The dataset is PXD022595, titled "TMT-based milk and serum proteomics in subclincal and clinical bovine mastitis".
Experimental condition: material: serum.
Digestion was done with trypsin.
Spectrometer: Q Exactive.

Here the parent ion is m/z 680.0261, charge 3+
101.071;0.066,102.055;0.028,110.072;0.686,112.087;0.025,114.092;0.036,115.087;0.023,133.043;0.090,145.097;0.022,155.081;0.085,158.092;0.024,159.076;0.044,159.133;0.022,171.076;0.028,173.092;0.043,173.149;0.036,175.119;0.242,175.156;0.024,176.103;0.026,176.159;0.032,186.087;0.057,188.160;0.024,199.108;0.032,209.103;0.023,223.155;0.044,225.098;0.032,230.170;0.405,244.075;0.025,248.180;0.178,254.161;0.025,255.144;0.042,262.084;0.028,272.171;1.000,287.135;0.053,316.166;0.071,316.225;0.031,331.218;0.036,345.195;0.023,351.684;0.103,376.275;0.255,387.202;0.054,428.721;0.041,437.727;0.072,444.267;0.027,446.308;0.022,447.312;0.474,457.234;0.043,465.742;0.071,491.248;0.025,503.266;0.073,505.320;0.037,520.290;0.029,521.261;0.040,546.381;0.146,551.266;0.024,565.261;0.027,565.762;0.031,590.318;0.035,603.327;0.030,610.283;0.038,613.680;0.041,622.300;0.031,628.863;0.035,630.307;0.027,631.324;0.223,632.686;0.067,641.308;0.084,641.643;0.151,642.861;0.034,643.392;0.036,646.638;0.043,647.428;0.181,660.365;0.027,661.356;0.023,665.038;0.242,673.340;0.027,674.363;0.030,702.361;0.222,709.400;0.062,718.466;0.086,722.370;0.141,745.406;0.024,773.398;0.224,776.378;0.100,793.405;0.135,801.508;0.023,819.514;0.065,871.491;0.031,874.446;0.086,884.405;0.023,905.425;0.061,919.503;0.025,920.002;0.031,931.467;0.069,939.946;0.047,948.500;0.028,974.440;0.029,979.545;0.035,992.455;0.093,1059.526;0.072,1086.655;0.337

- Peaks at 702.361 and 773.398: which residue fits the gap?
  The step is 71.037; alanine (A) has residue mass 71.037 and matches it.

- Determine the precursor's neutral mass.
  Neutral mass = 3 × (m/z − 1.00728) = 2037.056 Da.

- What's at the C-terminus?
  It is lysine (K).

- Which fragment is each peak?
  376.275 y1 +K[+229.1629], 447.312 y2 +A, 546.381 y3 +V, 647.428 y4 +T, 718.466 y5 +A, 819.514 y6 +T, 979.545 y7 +C[+57.0215], 345.195 b1 +[+229.1629]-D, 503.266 b3 +SA, 631.324 b4 +Q, 702.361 b5 +A, 773.398 b6 +A, 874.446 b7 +T, 931.467 b8 +G, 1059.526 b9 +Q, 801.508 y6-H2O, 603.327 a4, 674.363 a5, 745.406 a6, 287.135 int SAQ, 101.071 Q immonium, 133.043 C(cam) immonium, 230.170 tag ion

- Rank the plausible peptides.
  [+229.1629]-DSAQAATGQC[+57.0215]TATVAK[+229.1629]
Probability: 0.99